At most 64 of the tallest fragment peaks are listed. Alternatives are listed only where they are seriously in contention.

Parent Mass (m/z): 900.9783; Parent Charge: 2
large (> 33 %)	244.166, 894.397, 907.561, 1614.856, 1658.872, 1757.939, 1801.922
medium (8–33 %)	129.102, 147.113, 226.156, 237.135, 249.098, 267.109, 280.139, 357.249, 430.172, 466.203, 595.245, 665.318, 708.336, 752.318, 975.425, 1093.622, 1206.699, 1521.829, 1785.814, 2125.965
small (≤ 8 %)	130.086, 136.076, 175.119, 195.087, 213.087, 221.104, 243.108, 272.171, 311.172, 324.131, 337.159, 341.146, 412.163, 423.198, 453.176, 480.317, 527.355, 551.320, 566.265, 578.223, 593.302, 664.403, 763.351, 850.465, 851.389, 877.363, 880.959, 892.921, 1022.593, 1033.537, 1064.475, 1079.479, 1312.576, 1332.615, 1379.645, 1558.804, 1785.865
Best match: (carb)-VHGEEIADPSPVGLLPK
Est. probability: 0.90
Could also be: none
Mods: carbamylation on the N-terminus
Formula: C80H129N21O26
From protein: phosphoenolpyruvate carboxykinase (GTP) (NEMVEDRAFT_v1g166166, A7S416)
Taxon: Nematostella vectensis
Labelled peaks: 147.113 y1, 244.166 y2, 357.249 y3, 527.355 y5, 907.561 y9, 1022.593 y10, 1093.622 y11, 1206.699 y12, 1521.829 y15, 1658.872 y16, 280.139 b2, 337.159 b3, 466.203 b4, 595.245 b5, 708.336 b6, 894.397 b8, 129.102 y1-H2O, 130.086 y1-NH3, 226.156 y2-H2O, 195.087 internal HG, 213.087 internal DP, 324.131 internal HGE, 453.176 internal HGEE, 480.317 internal PVGLL, 551.320 internal PSPVGL

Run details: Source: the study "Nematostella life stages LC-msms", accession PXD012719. Source organism: Nematostella vectensis. The enzyme used for digestion was trypsin. What were the spectra measured on? Q Exactive. Where isotope peaks gave a fragment's charge, it was converted to its singly charged m/z.